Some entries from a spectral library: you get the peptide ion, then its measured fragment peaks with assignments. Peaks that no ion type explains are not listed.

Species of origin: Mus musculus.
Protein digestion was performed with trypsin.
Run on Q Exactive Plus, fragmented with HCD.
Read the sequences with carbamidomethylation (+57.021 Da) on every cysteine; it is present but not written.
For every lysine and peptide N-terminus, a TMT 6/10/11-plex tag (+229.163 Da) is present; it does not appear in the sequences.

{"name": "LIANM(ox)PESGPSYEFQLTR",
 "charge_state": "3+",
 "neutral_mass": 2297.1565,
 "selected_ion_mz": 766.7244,
 "mz_values": [101.071, 102.055, 120.081, 136.075, 155.081, 157.097, 158.092, 167.081, 175.118, 185.092, 186.086, 199.107, 227.102, 230.169, 242.112, 259.139, 276.133, 276.166, 296.123, 314.133, 315.258, 343.253, 372.221, 389.249, 428.342, 456.337, 477.198, 517.309, 527.374, 613.422, 641.416, 664.376, 724.453, 788.450, 793.417, 956.478, 1043.514, 1140.566, 1197.586, 1284.620, 1510.715],
 "intensity_values": [4, 4, 8, 21, 5, 8, 5, 5, 24, 8, 4, 22, 31, 40, 5, 4, 7, 8, 6, 11, 11, 29, 6, 7, 6, 32, 4, 7, 35, 8, 100, 20, 17, 32, 15, 9, 10, 20, 14, 21, 6],
 "assignment": ["immonium Q", "immonium E", "immonium F", "immonium Y", "int GP", "int PS-CO", "y1-NH3", "int PS-H2O", "y1", "int PS", "int AN", "int PE-CO", "int PE", "cleaved tag", "int SGP", "y2-NH3", "int FQ", "y2", "int PES-H2O", "int PES", "a1", "b1", "y3-NH3", "y3", "a2", "b2", "int PSYE", "y4", "b3", "a4", "b4", "y5", "b5-CH4SO", "b5", "y6", "y7", "y8", "y9", "y10", "y11", "y13"]}
Match confidence: very high

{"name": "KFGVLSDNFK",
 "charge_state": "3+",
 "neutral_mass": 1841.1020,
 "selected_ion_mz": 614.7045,
 "mz_values": [120.081, 230.169, 294.217, 367.750, 376.274, 396.261, 445.795, 502.339, 523.342, 545.853, 587.424, 603.367, 609.032, 637.384, 752.414, 791.514, 839.444, 862.587, 890.580, 952.524],
 "intensity_values": [40, 100, 7, 4, 45, 27, 17, 13, 7, 5, 4, 18, 9, 15, 5, 4, 9, 4, 3, 6],
 "assignment": ["immonium F", "cleaved tag", "b1 2+", "b2 2+", "y1", "b3 2+", "b4 2+", "b5 2+", "y2", "b6 2+", "b1", "b7 2+", "parent-NH3 3+", "y3", "y4", "b3", "y5", "a4", "b4", "y6"]}
Match confidence: very high

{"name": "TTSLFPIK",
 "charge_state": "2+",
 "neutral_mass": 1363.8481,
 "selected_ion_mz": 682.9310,
 "mz_values": [120.081, 183.149, 211.144, 230.170, 303.222, 331.217, 376.275, 404.271, 432.266, 489.359, 491.302, 501.287, 519.297, 586.412, 604.386, 614.371, 632.381, 673.926, 733.481, 751.454, 779.449, 846.561, 876.501, 933.597, 989.586, 1034.646],
 "intensity_values": [13, 5, 3, 100, 12, 27, 61, 4, 12, 6, 8, 8, 39, 87, 15, 10, 49, 7, 24, 12, 42, 5, 4, 4, 5, 8],
 "assignment": ["immonium F", "int PI-CO", "int PI", "cleaved tag", "a1", "b1", "y1", "a2", "b2", "y2", "a3", "b3-H2O", "b3", "y3", "a4", "b4-H2O", "b4", "parent-H2O 2+", "y4", "a5", "b5", "y5", "b6", "y6", "b7", "y7"]}
Match confidence: very high